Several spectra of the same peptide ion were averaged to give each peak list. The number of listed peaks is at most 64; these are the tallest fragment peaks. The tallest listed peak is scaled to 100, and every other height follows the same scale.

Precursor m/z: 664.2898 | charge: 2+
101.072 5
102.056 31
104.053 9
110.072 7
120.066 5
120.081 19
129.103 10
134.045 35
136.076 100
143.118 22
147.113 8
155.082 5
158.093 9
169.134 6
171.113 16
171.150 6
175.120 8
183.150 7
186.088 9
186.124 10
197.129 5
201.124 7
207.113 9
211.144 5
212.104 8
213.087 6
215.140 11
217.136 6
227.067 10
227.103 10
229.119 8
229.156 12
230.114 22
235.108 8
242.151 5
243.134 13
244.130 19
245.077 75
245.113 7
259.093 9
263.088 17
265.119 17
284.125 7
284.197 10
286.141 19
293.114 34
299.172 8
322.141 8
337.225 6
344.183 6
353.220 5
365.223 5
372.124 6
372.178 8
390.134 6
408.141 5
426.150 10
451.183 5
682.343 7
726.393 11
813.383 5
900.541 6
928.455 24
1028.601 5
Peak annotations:
E immonium: 102.056
M immonium: 104.053
y1: 134.045
Y immonium: 136.076
a2: 143.118
b2: 171.113
internal ASA-H2O: 212.104
internal ASA: 230.114
y2-H2O: 245.077
y2: 263.088
b3: 284.197
internal SAY: 322.141
internal EEM-H2O: 372.124
internal IEE: 372.178
internal EEM: 390.134
y3-H2O: 408.141
y3: 426.150
internal SAYE: 451.183
b8-H2O: 813.383
Candidate: GLIEEMASAYED
Posterior probability: 0.90
Modified residues: none
Backbone bonds with an ion: 5 of 11
Protein: Trigger factor (tig, P0A850)
Protein positions: 369-380
Order not shown by the fragments: G1-L2, E4-A9

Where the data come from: The material is from Escherichia coli. Peptides were fragmented with HCD.